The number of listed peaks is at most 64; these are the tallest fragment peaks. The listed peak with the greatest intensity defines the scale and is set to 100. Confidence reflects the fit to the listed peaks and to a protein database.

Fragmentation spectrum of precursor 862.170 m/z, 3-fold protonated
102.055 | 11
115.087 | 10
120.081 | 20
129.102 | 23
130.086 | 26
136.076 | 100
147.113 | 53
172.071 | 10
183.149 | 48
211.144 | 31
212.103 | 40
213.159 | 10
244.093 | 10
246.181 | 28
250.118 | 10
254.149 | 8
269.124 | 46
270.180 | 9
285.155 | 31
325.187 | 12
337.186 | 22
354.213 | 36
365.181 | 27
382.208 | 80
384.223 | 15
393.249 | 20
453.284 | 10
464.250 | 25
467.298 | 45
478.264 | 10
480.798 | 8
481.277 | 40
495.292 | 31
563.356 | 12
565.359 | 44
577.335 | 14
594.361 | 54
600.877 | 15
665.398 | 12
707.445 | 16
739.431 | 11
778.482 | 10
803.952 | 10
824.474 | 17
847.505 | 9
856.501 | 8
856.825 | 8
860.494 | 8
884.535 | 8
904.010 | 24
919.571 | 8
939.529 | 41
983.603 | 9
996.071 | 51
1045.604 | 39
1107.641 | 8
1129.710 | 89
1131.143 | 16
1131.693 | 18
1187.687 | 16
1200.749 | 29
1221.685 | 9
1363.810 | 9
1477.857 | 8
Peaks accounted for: y1 (147.113), y2 (246.181), y3 (393.249), y5 (563.356), y8 (919.571), y10 (1129.710), y10^2+ (565.359), y11 (1200.749), y11^2+ (600.877), y12 (1363.810), y13 (1477.857), y13^2+ (739.431), y14^2+ (803.952), y15^2+ (860.494), y16^2+ (904.010), y17^2+ (939.529), y18^2+ (996.071), y19^2+ (1045.604), y22^2+ (1187.687), y23^3+ (824.474), b2 (211.144), b3 (325.187), b4 (382.208), b5 (495.292), b6 (594.361), b7 (707.445), b8 (778.482), b11 (1107.641), b12 (1221.685), y1-18 (129.102), y1-17 (130.086), b4-17 (365.181), b5-17 (478.264), b6-17 (577.335), b9-18 (847.505), a2 (183.149), a4 (354.213), a5 (467.298), internal NG (172.071), internal PN (212.103), internal LV (213.159), internal EN (244.093), internal PNG (269.124), internal GLV (270.180), internal NGL (285.155), internal NGLV (384.223), internal PNGLV (481.277), imm(E) (102.055), imm(F) (120.081), imm(Y) (136.076)
Candidates, best first: {"LPNGLVIASLENYAPLSRIGLFVK": "confident, 99%"}
Modified residues: none
Molecular formula: C121H198N30O32
Calculated mass: 2583.4788 Da
Intensity explained: 89%
Cleavages seen: 19 of 23
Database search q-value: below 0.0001
Protein match: Cytochrome b-c1 complex subunit 2, mitochondrial (Uqcrc2, Q9DB77)
Residues: 43-66
Species: Mus musculus

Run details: Material from Mus musculus was analysed. Conditions of this sample: strain: C57BL/10J; extract: SDS lysate, MED FASP LysC and trypsin digest. Digestion enzyme: trypsin. Fragmentation: HCD; instrument: Q Exactive HF.